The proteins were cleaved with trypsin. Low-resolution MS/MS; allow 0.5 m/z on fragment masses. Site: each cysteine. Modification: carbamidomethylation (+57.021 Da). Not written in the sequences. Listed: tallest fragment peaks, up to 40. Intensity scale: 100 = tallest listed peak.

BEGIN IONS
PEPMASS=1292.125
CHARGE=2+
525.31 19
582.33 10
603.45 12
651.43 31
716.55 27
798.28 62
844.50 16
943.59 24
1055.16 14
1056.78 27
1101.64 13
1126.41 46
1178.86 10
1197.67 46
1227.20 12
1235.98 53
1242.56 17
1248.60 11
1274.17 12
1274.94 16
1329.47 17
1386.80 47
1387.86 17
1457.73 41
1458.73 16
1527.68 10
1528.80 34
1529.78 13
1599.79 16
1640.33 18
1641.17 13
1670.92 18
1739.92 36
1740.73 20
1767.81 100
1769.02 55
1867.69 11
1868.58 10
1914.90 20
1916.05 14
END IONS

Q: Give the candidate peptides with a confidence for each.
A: [+42.0106]-AGGHCGSFPAAAAGSGEIVQLNVGGTR [confident]

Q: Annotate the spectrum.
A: 603.45 y6, 716.55 y7, 844.50 y8, 943.59 y9, 1056.78 y10, 1242.56 y12, 1329.47 y13, 1386.80 y14, 1457.73 y15, 1528.80 y16, 1599.79 y17, 1670.92 y18, 1767.81 y19, 1914.90 y20, 1178.86 y24++, 1235.98 y26++, 525.31 b5, 582.33 b6, 1055.16 b11, 1126.41 b12, 1197.67 b13, 1527.68 b17, 1739.92 b19, 1867.69 b20, 651.43 b7-H2O, 798.28 b8-H2O, 1387.86 y14 M+1, 1458.73 y15 M+1, 1529.78 y16 M+1, 1740.73 b19 M+1, 1868.58 b20 M+1, 1916.05 y20 M+1

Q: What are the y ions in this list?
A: y6, y7, y8, y9, y10, y12, y13, y14, y15, y16, y17, y18, y19, y20, y24 and y26.